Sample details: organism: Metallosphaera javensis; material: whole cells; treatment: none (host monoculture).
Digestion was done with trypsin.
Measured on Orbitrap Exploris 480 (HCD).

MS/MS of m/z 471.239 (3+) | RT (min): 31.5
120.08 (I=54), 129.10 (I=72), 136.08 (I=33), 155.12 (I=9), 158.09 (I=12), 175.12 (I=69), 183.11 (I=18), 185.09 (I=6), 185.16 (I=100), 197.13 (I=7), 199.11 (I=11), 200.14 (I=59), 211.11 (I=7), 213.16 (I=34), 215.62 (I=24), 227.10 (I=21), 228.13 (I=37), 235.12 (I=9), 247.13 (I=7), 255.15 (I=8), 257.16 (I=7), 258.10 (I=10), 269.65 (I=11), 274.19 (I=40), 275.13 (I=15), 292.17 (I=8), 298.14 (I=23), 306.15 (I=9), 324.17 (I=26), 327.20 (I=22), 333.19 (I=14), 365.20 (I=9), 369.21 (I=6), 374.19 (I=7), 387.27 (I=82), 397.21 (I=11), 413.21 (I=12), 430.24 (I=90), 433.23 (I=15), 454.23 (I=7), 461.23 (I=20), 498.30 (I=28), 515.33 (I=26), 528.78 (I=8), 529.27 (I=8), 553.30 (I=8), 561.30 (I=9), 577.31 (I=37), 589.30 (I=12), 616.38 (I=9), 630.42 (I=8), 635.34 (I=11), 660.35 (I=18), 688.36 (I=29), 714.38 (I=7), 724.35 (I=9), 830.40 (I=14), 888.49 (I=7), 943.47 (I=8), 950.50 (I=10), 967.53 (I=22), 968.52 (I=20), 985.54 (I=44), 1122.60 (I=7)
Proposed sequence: YKPEAVM(ox)FPGTR
Confidence in the match: almost certain
Modified residues: oxidation on M7; Molecular formula: C64H98N16O18S; Calculated mass: 1410.6966 Da; Bond coverage: 7 of 11; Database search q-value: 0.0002; Neutral mass: 1410.695 Da; Order taken from the database: Y1-K2, P3-A5, G10-T11
Matched peaks: 430.24: y4 | 175.12: y1 | 120.08: immonium F | 577.31: y5 | 136.08: immonium Y | 215.62: y4^2 | 298.14: PEA internal | 660.35: y6-CH4SO | 333.19: y3 | 158.09: y1-NH3 | 589.30: b5 | 413.21: y4-NH3 | 397.21: PEAV internal | 724.35: y6 | 292.17: b2